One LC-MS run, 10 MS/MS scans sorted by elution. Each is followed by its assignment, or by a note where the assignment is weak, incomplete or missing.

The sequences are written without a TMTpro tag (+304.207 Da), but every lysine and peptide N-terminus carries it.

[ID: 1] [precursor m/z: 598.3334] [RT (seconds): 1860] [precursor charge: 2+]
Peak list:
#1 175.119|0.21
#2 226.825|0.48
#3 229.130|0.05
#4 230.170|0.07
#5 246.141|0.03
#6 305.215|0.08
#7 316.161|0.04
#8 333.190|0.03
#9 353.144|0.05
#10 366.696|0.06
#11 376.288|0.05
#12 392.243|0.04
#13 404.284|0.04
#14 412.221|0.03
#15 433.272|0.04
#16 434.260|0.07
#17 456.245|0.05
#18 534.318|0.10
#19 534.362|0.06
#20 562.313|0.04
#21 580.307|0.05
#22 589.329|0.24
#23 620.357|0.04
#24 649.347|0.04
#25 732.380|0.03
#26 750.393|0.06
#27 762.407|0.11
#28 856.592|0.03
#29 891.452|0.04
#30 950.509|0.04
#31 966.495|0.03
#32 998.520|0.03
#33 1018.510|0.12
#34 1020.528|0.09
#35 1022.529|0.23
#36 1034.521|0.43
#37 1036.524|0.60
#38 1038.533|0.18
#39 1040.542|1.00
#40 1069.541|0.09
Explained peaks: y1 = 175.119, y2-NH3 = 229.130, tag ion = 305.215, y3-NH3 = 316.161, y3 = 333.190, b1 = 434.260, a2 = 534.318, b2 = 562.313, precursor-H2O 2+ = 589.329, b3 = 649.347, b4-H2O = 732.380, b4 = 750.393, y7 = 762.407, b6 = 950.509
Suggested sequence: EQSTLSAR
How sure: probable

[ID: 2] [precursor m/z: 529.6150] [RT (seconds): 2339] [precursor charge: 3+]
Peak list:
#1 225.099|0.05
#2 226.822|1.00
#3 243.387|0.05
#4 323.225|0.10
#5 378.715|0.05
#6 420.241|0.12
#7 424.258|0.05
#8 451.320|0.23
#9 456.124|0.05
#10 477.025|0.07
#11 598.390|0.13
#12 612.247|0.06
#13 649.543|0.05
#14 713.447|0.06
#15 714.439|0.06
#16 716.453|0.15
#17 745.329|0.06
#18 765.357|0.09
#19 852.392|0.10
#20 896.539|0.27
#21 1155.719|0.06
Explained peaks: b1 = 420.241, y1 = 451.320, y2 = 598.390, b4 = 765.357, b5 = 852.392
Suggested sequence: DESESHFK
How sure: probable

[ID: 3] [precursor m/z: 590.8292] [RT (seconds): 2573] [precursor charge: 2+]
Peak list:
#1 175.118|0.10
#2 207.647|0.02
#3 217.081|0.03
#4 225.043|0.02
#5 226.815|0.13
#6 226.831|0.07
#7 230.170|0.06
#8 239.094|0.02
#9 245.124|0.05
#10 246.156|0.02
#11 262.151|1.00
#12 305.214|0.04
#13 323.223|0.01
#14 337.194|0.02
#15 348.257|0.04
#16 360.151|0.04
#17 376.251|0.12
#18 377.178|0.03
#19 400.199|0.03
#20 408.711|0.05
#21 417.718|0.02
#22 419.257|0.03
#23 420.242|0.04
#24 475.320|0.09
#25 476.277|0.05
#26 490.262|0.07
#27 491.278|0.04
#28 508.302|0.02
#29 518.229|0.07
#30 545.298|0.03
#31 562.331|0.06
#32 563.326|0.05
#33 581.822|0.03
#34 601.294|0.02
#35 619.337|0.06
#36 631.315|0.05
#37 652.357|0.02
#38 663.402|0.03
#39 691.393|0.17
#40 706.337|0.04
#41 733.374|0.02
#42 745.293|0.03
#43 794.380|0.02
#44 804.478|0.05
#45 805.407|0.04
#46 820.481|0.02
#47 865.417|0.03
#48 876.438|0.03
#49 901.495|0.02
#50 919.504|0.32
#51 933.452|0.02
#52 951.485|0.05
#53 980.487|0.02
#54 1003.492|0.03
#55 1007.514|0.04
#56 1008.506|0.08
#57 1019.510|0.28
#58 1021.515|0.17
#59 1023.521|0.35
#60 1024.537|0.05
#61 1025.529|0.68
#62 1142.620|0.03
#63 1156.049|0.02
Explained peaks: y1 = 175.118, int(SE) = 217.081, y2-NH3 = 245.124, y2 = 262.151, tag ion = 305.214, a1 = 348.257, y3-NH3 = 360.151, b1 = 376.251, y3 = 377.178, b2 = 475.320, y4 = 490.262, precursor-H2O 2+ = 581.822, y5-H2O = 601.294, a4 = 663.402, b4 = 691.393, y6 = 706.337, b5 = 804.478, y7 = 805.407, b6-H2O = 901.495, b6 = 919.504
Suggested sequence: AVSELDSR
How sure: probable

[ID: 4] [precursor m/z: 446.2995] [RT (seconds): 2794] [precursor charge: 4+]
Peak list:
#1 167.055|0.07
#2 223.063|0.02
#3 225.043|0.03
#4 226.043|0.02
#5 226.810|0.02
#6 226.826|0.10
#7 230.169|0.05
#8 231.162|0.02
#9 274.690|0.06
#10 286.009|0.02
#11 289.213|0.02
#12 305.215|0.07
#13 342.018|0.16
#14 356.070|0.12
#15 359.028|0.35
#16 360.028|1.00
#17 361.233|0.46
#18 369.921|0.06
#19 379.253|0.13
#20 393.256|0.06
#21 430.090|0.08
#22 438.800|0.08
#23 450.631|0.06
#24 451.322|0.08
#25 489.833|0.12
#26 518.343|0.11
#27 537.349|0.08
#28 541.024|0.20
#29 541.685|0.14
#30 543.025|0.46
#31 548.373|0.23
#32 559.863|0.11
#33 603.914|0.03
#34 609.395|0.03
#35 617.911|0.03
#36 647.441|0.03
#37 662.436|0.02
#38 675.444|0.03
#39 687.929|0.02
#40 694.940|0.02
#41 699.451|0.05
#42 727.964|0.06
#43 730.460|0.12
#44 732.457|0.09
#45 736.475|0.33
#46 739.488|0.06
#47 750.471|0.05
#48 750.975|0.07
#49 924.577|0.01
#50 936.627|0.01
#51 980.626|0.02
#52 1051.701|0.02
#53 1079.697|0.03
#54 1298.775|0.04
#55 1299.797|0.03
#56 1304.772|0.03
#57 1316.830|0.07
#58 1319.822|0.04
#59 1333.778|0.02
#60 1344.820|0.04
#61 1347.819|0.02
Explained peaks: b1 2+ = 231.162, y2 2+ = 274.690, tag ion = 305.215, b4 3+ = 379.253, b2-NH3 2+ = 438.800, y1 = 451.322, y2 = 548.373, b4-NH3 2+ = 559.863, b5-NH3 2+ = 609.395, b5 2+ = 617.911, y3 = 647.441
Suggested sequence: RKIEVPK
How sure: uncertain

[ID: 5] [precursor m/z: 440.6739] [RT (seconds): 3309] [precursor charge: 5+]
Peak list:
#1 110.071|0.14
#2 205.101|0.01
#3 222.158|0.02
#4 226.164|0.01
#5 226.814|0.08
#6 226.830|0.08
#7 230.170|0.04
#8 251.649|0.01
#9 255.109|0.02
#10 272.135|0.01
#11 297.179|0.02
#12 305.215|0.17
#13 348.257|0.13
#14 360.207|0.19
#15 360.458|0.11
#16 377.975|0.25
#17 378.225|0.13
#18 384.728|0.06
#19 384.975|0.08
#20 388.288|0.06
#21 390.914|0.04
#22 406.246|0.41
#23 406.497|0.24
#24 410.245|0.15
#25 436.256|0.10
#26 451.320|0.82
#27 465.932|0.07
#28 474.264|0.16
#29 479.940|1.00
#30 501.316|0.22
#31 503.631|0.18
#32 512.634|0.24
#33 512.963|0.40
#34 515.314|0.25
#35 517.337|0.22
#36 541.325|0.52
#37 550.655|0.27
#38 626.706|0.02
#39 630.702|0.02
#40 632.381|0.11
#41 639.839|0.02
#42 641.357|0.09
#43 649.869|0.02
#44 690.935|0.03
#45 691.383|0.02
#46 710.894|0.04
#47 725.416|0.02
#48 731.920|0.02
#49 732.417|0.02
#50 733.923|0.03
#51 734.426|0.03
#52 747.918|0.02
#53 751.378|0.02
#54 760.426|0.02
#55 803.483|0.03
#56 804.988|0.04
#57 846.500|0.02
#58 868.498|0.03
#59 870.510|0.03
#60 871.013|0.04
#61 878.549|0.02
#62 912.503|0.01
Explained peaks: H immonium = 110.071, y1 2+ = 226.164, int(DR) = 272.135, tag ion = 305.215, y7 3+ = 390.914, b4 2+ = 410.245, b1 = 436.256, y1 = 451.320, b9 3+ = 479.940, b10 3+ = 512.963, b6 2+ = 515.314, y6 2+ = 517.337, b11 3+ = 550.655, b8 2+ = 641.357, y9 2+ = 690.935, b9-NH3 2+ = 710.894, b10-NH3 2+ = 760.426
Suggested sequence: MNIRPLHDRVIVK
How sure: probable

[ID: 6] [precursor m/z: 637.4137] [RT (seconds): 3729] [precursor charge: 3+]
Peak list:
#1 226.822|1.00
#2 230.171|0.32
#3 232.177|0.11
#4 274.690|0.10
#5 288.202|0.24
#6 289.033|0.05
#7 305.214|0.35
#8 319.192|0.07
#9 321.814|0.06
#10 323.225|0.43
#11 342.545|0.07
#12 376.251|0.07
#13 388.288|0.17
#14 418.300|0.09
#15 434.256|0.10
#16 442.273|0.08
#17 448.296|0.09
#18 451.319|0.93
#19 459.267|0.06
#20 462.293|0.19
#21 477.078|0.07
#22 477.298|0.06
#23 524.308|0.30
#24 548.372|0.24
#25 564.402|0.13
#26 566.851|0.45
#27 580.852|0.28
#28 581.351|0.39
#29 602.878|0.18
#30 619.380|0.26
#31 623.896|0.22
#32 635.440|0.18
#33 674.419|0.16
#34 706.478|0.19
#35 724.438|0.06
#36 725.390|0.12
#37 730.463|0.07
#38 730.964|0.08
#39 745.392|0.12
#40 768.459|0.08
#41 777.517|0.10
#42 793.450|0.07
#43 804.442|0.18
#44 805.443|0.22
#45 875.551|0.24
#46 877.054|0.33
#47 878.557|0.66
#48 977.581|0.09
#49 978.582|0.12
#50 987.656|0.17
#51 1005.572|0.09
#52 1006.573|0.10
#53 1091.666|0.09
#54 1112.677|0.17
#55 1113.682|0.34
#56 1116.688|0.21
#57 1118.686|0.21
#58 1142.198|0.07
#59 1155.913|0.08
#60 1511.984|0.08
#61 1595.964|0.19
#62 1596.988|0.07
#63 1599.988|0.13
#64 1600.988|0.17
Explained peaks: tag ion = 305.214, y1 = 451.319, b3 2+ = 462.293, y2 = 564.402, b6 2+ = 602.878, y3 = 635.440, y4 = 706.478, b9 2+ = 730.463, b9 2+ M+1 = 730.964, y5 = 777.517, y7 = 987.656, b5-NH3 = 1116.688
Suggested sequence: GEKPLAAALK
How sure: probable

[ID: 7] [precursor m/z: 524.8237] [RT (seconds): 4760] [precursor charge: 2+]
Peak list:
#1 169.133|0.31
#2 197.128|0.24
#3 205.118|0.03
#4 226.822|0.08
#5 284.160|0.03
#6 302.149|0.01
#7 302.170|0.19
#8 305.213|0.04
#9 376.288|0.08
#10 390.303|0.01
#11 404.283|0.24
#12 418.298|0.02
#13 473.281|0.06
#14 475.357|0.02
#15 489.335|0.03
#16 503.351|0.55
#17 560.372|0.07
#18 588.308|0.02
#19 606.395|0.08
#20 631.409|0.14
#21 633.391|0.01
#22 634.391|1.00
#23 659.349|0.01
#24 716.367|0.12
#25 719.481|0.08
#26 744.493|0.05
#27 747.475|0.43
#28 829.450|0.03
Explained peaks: int(PV-CO) = 169.133, int(PV) = 197.128, y2 = 205.118, y3-H2O = 284.160, y3 = 302.170, tag ion = 305.213, a1 = 376.288, b1 = 404.283, a2 = 475.357, b2 = 503.351, a3 = 606.395, b3 = 634.391, a4 = 719.481, b4 = 747.475
Suggested sequence: VVMIPVS
How sure: favoured
Probably co-isolated: LAAALIGADGQIR (3+, m/z 524.98): y4 = 473.281, b2 = 489.335, b3 = 560.372, y5 = 588.308, b4 = 631.409, y6 = 659.349, y7 = 716.367, b5 = 744.493, y8 = 829.450

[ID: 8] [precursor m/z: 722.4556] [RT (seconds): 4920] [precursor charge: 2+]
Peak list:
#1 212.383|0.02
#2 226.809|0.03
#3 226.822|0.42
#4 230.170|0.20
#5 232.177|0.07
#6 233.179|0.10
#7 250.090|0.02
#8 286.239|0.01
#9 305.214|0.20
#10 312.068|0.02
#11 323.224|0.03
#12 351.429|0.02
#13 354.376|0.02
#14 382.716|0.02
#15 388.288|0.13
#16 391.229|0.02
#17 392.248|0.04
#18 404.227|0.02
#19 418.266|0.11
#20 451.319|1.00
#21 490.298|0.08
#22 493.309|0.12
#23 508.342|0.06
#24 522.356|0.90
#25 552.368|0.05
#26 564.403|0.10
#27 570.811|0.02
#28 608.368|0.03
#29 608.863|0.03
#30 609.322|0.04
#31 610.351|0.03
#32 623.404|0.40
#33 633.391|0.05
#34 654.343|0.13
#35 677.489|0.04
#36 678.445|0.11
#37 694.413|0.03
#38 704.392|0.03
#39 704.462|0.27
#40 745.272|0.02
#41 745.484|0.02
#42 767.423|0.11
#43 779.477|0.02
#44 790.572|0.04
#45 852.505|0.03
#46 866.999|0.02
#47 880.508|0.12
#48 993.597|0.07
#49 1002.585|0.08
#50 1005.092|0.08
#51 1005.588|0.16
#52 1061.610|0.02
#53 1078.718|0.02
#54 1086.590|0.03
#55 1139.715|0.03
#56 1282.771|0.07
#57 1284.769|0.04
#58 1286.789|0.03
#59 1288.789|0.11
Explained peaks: tag ion = 305.214, b1 = 392.248, y1 = 451.319, y2 = 564.403, b3 = 654.343, y3 = 677.489, b4 = 767.423, y4 = 790.572, b5 = 880.508, b6 = 993.597
Suggested sequence: SFDLIIK
How sure: favoured

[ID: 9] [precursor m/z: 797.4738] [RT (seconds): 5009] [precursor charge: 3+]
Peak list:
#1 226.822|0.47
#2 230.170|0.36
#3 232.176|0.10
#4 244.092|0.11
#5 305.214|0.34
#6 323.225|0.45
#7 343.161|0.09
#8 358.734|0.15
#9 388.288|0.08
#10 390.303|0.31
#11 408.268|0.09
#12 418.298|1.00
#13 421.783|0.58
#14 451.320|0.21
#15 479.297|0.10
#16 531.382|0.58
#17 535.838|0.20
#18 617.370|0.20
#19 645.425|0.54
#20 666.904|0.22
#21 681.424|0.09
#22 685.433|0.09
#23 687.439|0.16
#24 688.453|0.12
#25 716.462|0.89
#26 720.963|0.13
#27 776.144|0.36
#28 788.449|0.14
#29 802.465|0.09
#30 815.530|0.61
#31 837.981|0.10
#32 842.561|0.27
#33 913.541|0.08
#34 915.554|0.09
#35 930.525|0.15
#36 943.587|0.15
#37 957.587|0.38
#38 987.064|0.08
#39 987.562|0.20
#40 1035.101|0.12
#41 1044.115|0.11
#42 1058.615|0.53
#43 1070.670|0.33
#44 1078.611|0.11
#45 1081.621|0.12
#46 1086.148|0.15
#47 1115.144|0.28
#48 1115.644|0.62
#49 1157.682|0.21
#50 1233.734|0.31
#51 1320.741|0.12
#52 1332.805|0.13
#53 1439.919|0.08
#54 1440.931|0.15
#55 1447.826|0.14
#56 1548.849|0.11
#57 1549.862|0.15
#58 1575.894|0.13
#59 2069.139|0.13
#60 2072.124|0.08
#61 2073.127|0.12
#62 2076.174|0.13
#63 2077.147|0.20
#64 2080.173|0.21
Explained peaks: tag ion = 305.214, a1 = 390.303, b1 = 418.298, y1 = 451.320, b2 = 531.382, b3 = 645.425, b4 = 716.462, y13 2+ = 837.981, y15 2+ = 930.525, y16 2+ = 987.064
Suggested sequence: LLNATPNGVIRNSDVAK
How sure: outside chance

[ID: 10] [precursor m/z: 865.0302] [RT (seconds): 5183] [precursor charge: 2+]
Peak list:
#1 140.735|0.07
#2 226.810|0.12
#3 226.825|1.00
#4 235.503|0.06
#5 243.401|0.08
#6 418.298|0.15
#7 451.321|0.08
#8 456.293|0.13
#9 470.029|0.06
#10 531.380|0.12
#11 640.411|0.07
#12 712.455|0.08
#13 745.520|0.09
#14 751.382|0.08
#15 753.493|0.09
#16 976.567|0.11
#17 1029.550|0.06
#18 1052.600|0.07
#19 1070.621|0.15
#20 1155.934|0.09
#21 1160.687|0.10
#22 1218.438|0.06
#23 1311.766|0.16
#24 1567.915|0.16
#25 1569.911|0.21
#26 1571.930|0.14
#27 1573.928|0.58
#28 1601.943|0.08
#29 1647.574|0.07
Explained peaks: b1 = 418.298, y4 = 456.293, b2 = 531.380, y6 = 640.411, y7 = 753.493, b6 = 976.567, y10-H2O = 1052.600, y10 = 1070.621, b8 = 1160.687, y12 = 1311.766
Suggested sequence: LLQTSELALPALR
How sure: secure

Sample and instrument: Proteolysis: trypsin. Source instrument: Orbitrap Fusion Lumos.